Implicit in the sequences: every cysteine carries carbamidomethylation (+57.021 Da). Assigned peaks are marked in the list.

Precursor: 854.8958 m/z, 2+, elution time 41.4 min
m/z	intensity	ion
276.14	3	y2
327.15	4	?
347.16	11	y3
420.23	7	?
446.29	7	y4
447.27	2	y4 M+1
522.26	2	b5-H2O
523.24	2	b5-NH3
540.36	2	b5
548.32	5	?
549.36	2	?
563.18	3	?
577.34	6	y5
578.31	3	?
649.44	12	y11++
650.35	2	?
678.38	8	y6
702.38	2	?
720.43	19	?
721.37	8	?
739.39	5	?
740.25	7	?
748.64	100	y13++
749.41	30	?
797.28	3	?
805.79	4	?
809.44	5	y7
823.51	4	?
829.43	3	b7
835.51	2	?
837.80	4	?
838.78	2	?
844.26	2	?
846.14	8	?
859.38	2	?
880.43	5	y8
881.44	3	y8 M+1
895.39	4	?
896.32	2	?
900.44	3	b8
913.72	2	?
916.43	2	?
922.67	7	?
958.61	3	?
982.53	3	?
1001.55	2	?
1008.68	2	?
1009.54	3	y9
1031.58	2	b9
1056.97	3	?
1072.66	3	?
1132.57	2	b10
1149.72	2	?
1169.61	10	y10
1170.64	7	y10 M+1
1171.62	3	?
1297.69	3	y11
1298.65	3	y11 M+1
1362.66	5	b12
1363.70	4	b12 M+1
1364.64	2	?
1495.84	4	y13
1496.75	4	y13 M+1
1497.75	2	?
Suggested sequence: VNPTQCEAMTMVATR
Conf.: 99%
Modified residues: only the fixed ones; Chemical formula: C68H117N21O24S3; Calculated monoisotopic mass: 1707.7742 Da; Mass error: +1.6 ppm; Matched intensity: 56%; Bond coverage: 11 of 14; Observed mass: 1707.777 Da; Order not fixed by the main ion series: V1-N2, P3-T4, T14-R15

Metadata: Sample species: Cutibacterium granulosum DSM 20700. Proteolytic enzyme: trypsin. For these measurements the instrument was Orbitrap Fusion Lumos and fragmentation was done by CID. Low-resolution MS/MS; allow 0.5 m/z on fragment masses.